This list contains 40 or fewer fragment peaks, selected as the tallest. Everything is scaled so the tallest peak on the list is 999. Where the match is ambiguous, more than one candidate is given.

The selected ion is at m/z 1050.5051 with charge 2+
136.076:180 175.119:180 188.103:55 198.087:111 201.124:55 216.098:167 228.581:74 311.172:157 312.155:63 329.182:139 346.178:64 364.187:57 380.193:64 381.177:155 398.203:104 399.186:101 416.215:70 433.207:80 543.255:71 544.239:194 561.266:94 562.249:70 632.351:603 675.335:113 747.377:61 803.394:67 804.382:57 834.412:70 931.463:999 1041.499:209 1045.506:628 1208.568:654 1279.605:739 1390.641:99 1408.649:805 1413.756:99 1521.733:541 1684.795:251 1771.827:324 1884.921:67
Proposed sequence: QSLSYLEAYNPSDGTWLR
Conf.: secure
Other candidates: none in contention
Modifications: none | Molecular formula: C94H138N24O31 | Monoisotopic mass: 2098.9960 Da | Protein: Kelch-like ECH-associated protein 1 (KEAP1, Q14145) | Location: 337-354 | Measured neutral mass: 2098.996 Da
Peak annotations: 136.08 (immonium Y) | 175.12 (y1) | 188.10 (a2) | 198.09 (b2-H2O) | 201.12 (int(SL)) | 216.10 (b2) | 311.17 (b3-H2O) | 312.16 (b3-NH3) | 329.18 (b3) | 346.18 (int(LSY-H2O)) | 364.19 (int(LSY)) | 398.20 (b4-H2O) | 399.19 (b4-NH3) | 416.22 (b4) | 561.27 (b5-H2O) | 562.25 (b5-NH3) | 632.35 (y5) | 675.34 (b6-NH3) | 747.38 (y6) | 803.39 (b7-H2O) | 804.38 (b7-NH3) | 834.41 (y7) | 931.46 (y8) | 1041.50 (precursor-H2O++) | 1045.51 (y9) | 1208.57 (y10) | 1279.61 (y11) | 1390.64 (y12-H2O) | 1408.65 (y12) | 1521.73 (y13) | 1684.80 (y14) | 1771.83 (y15) | 1884.92 (y16)

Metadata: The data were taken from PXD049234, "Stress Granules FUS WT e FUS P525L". Species: Homo sapiens. Conditions of this sample: material: stress granule immunoprecipitate; genotype: FUS P525L; treatment: anti-GFP pull-down (GFP-G3BP1); stress: sodium arsenite 0.5 mM. The digest was prepared with trypsin. Mass spectrometer Orbitrap Exploris 480, fragmentation HCD.